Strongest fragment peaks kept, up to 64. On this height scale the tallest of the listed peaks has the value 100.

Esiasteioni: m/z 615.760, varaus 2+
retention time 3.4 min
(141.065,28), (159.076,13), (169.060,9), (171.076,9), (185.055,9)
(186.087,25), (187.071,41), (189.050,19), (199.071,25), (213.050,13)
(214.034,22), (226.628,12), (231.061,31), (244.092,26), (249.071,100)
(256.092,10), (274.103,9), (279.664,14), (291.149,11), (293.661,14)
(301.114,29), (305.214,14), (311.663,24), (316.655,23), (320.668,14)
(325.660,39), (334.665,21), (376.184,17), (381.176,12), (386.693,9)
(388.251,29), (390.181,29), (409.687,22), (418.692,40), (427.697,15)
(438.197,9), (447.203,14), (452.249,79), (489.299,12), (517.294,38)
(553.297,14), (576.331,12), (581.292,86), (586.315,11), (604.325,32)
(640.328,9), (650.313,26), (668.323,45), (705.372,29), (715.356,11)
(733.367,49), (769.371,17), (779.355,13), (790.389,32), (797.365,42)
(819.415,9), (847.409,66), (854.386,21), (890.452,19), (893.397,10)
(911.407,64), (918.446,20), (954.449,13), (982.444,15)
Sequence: [TMTpro]-M[Oxidation]ESEGGADD (99%)
Modifications: a TMTpro tag on the N-terminus and oxidation on M1 | Explained intensity: 59% | Backbone bonds with an ion: 7 of 8 | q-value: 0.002 | Neutral mass: 1229.505 Da | Order taken from the database: none
Fragment matches: y2+ at 249.071; b1+ at 452.249; b2+ at 581.292; b3+ at 668.323; b4+ at 797.365; b5+ at 854.386; b6+ at 911.407; b7+ at 982.444; y2-H2O+ at 231.061; b2-CH4SO+ at 517.294; b3-CH4SO+ at 604.325; b3-H2O+ at 650.313; b4-CH4SO+ at 733.367; b4-H2O+ at 779.355; b5-CH4SO+ at 790.389; b6-CH4SO+ at 847.409; b6-H2O+ at 893.397; b7-CH4SO+ at 918.446; a2+ at 553.297; a3+ at 640.328; a4+ at 769.371; a7+ at 954.449; internal-GGA at 186.087; internal-EGG at 244.092; internal-SEG-H2O at 256.092; internal-SEG at 274.103; internal-GGAD at 301.114; tag ion at 305.214

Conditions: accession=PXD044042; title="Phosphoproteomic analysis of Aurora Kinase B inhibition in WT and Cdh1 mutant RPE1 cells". The sample analysed here came from Homo sapiens. Experimental condition: strain: RPE1; material: cells; tmt mix: wild type and Cdh1 mutant, barasertib and untreated. The protease used was trypsin. Data were collected with HCD fragmentation on Orbitrap Eclipse.